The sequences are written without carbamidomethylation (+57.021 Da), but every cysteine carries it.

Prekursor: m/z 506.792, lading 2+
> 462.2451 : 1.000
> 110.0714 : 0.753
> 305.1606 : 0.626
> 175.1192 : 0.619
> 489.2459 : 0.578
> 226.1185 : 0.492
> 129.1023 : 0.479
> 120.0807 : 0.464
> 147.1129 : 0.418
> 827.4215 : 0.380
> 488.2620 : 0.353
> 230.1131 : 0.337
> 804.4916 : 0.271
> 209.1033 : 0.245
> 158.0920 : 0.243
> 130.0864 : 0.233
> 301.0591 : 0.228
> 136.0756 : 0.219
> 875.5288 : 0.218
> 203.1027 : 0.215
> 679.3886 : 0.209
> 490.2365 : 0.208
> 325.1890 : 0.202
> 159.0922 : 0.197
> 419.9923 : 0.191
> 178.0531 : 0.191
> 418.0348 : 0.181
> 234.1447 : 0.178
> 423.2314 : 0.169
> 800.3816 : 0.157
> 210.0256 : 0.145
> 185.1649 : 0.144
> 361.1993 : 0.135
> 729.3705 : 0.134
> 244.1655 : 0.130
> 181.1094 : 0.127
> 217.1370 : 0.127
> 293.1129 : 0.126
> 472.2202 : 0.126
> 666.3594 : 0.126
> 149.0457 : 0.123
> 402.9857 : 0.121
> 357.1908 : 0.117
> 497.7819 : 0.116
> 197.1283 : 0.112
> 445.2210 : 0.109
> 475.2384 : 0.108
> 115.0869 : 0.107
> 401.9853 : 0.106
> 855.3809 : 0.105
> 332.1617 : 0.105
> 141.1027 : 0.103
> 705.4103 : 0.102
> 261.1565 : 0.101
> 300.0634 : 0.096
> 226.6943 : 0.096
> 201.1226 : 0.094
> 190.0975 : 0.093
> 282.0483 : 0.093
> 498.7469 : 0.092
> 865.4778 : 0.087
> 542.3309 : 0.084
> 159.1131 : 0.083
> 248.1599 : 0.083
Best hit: HAVSTLGISK
How sure: 0.99
PTMs: none; Formula: C44H77N13O14; Matched intensity: 23%; Bond coverage: 6 of 9; Protein match: Inactive hydroxysteroid dehydrogenase-like protein 1 (HSDL1, Q3SXM5); Neutral mass: 1011.569 Da; Peptide ends: one end was not made by the enzyme
What each peak is: y1 (147.1129); y2 (234.1447); y7 (705.4103); y8 (804.4916); y9 (875.5288); b2 (209.1033); b7 (666.3594); y1-H2O (129.1023); y1-NH3 (130.0864); a2 (181.1094); precursor-H2O²⁺ (497.7819); immonium H (110.0714)

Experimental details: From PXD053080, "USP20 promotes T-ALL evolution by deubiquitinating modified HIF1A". The sample material stems from Homo sapiens. The sample: material: cell lysate immunoprecipitate; genotype: USP20-Flag overexpression; treatment: anti-Flag (USP20-Flag) pull-down. Protease for the digest: trypsin. Spectra from Orbitrap Exploris 480. Where isotope peaks gave a fragment's charge, it was converted to its singly charged m/z.